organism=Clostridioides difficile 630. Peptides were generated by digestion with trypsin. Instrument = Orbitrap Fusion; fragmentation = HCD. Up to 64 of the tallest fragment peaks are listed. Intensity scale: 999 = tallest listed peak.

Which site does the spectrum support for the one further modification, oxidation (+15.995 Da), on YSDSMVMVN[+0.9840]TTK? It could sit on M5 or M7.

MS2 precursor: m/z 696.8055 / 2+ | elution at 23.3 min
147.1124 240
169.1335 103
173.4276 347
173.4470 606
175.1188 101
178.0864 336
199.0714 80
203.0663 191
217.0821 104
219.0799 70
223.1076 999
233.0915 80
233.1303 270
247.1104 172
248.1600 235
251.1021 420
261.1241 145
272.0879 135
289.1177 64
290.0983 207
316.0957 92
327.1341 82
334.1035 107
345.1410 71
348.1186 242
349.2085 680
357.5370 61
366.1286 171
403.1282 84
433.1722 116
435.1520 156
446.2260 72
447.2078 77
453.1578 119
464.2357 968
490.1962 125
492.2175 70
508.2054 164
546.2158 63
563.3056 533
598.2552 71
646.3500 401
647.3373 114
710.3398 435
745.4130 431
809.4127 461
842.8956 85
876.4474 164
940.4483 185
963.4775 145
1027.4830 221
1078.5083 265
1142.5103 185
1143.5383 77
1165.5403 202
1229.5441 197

y6 at 710.3398 and y7 at 809.4127: consistent with M7, not with M5. YSDSMVM[+15.9949]VN[+0.9840]TTK, modified at M7.

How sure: 0.99
Annotated peaks:
147.1124	y1
248.1600	y2
349.2085	y3
464.2357	y4
563.3056	y5
710.3398	y6
809.4127	y7
940.4483	y8
1027.4830	y9
1142.5103	y10
1229.5441	y11
251.1021	b2
366.1286	b3
453.1578	b4
446.2260	y4-H2O
447.2078	y4-NH3
745.4130	y7-CH4SO
876.4474	y8-CH4SO
963.4775	y9-CH4SO
1078.5083	y10-CH4SO
1165.5403	y11-CH4SO
233.0915	b2-H2O
348.1186	b3-H2O
435.1520	b4-H2O
223.1076	a2
199.0714	int(N[+0.9840]T-H2O)
203.0663	int(SD)
217.0821	int(N[+0.9840]T)
219.0799	int(SM)
247.1104	int(VM[+15.9949])
272.0879	int(SDS-H2O)
290.0983	int(SDS)
433.1722	int(DSMV)